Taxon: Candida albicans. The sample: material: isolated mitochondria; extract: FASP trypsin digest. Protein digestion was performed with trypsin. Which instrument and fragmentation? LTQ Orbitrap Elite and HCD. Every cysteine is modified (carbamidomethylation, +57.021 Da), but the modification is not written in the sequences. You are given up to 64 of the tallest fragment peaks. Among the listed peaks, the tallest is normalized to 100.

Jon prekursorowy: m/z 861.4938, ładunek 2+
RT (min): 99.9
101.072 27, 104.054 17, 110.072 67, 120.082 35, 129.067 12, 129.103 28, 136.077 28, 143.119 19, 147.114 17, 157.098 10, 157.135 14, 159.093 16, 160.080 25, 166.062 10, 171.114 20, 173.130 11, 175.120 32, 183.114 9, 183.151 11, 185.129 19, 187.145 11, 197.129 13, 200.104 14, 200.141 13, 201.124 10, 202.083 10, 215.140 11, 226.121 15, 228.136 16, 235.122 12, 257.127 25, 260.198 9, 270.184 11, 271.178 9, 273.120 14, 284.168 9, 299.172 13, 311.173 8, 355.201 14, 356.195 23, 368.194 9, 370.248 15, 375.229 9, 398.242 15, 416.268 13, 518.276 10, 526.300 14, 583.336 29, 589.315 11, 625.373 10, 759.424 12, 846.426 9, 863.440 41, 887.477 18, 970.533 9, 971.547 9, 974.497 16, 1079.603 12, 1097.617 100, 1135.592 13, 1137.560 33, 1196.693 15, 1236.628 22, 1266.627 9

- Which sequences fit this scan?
  GIVGAQVPLGAGLAFSHK
ID confidence: 99%
Not ruled out: none in contention

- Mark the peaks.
  101.072 imm Q
110.072 imm H
120.082 imm F
129.103 y1-H2O+
143.119 a2+
147.114 y1+
171.114 b2+
228.136 internal VGA
257.127 internal GAQ
270.184 b3+
284.168 y2+
299.172 internal AQV
356.195 internal VGAQ
370.248 a5+
398.242 b5+
518.276 y4+
526.300 b6+
589.315 y5+
625.373 b7+
759.424 y7+
887.477 y9+
1079.603 y11-H2O+
1097.617 y11+
1196.693 y12+